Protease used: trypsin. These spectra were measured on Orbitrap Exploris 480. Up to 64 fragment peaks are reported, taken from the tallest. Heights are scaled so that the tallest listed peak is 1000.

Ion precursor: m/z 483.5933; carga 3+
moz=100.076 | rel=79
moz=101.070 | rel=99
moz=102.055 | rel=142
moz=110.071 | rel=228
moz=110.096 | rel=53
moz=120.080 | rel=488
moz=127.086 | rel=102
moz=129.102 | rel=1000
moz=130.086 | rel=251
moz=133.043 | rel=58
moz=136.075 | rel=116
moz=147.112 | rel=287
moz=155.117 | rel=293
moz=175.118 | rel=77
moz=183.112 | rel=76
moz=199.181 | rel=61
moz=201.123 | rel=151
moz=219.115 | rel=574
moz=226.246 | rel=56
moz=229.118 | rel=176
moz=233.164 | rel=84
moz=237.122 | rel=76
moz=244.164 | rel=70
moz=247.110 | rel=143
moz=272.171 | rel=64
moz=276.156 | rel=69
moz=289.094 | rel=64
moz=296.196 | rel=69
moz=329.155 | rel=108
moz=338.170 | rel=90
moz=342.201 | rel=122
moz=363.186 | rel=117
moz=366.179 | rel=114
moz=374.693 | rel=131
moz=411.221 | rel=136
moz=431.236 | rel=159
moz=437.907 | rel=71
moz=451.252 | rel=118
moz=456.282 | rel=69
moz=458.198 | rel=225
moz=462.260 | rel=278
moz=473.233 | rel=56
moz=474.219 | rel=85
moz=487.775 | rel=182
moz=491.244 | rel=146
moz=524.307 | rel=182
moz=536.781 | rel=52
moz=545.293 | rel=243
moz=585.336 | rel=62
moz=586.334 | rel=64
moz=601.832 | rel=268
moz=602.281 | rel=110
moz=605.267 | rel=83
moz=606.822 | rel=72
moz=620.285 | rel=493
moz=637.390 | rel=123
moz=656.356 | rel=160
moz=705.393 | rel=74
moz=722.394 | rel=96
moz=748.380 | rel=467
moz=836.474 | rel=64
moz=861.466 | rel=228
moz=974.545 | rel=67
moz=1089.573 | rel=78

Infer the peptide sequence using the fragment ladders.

Converting the precursor at m/z 483.5933 (3+) to neutral mass gives 1447.758 Da.

y series, read from the C-terminus, beginning at water plus a proton (19.018):
y1 147.112: +128.094 = K
y2 276.156: +129.044 = E
y3 363.186: +87.030 = S
y4 491.244: +128.058 = Q
y5 620.285: +129.041 = E
y6 748.380: +128.095 = K
y7 861.466: +113.086 = L/I
y8 974.545: +113.079 = L/I
y9 1089.573: +115.028 = D
Delta (MH+ - last y): 359.19 = an unresolved gap

That gives [gap 359.19]DLLKEQSEK; these steps do not settle the rest. Leu and Ile weigh the same, so both are written L.

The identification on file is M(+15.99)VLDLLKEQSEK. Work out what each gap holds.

359.19 Da is M(+15.99)VL, whose residues add up to 359.188.
Calculated mass 1447.759 Da; observed 1447.758 Da.

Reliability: very high, 99%
Peak labels: 101.070 [Q immonium], 102.055 [E immonium], 129.102 [y1-H2O], 130.086 [y1-NH3], 147.112 [y1], 183.112 [b2-CH4SO], 201.123 [int LD-CO], 219.115 [a2], 229.118 [int LD], 237.122 [y4-H2O 2+], 247.110 [b2], 276.156 [y2], 296.196 [b3-CH4SO], 342.201 [int LDL], 363.186 [y3], 366.179 [y6-NH3 2+], 374.693 [y6 2+], 411.221 [b4-CH4SO], 431.236 [y7 2+], 462.260 [precursor-CH4SO 3+], 473.233 [y4-H2O], 474.219 [y4-NH3], 487.775 [y8 2+], 491.244 [y4], 524.307 [b5-CH4SO], 536.781 [y9-NH3 2+], 545.293 [y9 2+], 601.832 [y10 2+], 602.281 [y5-H2O], 620.285 [y5], 637.390 [b6-CH4SO], 748.380 [y6], 861.466 [y7], 974.545 [y8], 1089.573 [y9]